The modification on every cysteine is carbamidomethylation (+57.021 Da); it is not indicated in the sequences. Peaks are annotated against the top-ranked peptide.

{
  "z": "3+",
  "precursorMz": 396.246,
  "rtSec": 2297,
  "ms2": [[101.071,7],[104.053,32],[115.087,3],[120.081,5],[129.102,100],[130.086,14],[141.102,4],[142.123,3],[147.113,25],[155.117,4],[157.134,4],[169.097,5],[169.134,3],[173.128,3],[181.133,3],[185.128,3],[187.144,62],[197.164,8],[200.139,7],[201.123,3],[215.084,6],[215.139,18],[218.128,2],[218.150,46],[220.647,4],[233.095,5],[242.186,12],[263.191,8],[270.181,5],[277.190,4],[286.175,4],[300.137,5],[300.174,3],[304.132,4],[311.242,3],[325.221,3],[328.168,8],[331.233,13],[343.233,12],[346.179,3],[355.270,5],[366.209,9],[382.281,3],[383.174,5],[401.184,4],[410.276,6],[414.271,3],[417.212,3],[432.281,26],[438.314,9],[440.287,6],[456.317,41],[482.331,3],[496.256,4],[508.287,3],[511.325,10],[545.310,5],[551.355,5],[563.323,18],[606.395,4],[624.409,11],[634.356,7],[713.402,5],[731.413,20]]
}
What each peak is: Imm-M = 104.053, y1-H2O = 129.102, y1-NH3 = 130.086, int PA-CO = 141.102, y1 = 147.113, int IA-CO = 157.134, int PA = 169.097, int IA = 185.128, a2 = 187.144, y2-H2O = 200.139, y2-NH3 = 201.123, int MT-H2O = 215.084, b2 = 215.139, y2 = 218.150, int MT = 233.095, int LK = 242.186, b5^2 = 277.190, int TIA = 286.175, int PAM = 300.137, int AMT = 304.132, b3-H2O = 325.221, int MTI-H2O = 328.168, y3 = 331.233, b3 = 343.233, int MTI = 346.179, int LKI = 355.270, y7^2 = 366.209, int PAMT = 401.184, int KIPA = 410.276, y4-H2O = 414.271, y4 = 432.281, b4 = 456.317, y5-H2O = 545.310, y5 = 563.323, b6-H2O = 606.395, b6 = 624.409, y6 = 634.356, y7-H2O = 713.402, y7 = 731.413
Interpretation: TLKIPAMTIAK, probability 0.99
Elemental formula: C54H99N13O14S
Matched intensity: 83%

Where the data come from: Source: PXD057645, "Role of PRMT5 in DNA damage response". Biological source: Homo sapiens. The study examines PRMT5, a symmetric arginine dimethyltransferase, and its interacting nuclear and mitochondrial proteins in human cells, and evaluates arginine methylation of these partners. The proteins underwent trypsin digestion. The peptide ions were fragmented by HCD; the mass spectrometer was Orbitrap Exploris 240.